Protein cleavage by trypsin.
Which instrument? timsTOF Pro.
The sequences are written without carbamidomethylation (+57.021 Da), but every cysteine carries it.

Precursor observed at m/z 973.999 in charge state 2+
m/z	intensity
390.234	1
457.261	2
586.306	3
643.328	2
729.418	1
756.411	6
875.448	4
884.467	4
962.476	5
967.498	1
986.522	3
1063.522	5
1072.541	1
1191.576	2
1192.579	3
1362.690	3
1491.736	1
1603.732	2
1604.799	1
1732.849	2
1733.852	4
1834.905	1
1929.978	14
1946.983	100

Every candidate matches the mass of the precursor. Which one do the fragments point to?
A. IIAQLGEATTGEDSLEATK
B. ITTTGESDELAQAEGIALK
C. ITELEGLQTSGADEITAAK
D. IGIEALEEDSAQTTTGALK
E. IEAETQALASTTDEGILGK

Selected: C, ITELEGLQTSGADEITAAK.

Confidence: 99%
Ions assigned:
390.234,y4
457.261,b4
586.306,b5
643.328,b6
756.411,b7
875.448,y9
884.467,b8
962.476,y10
967.498,b9-H2O
1063.522,y11
1072.541,b10
1191.576,y12
1192.579,y12 iso1
1732.849,y17
1733.852,y17 iso1
1946.983,prec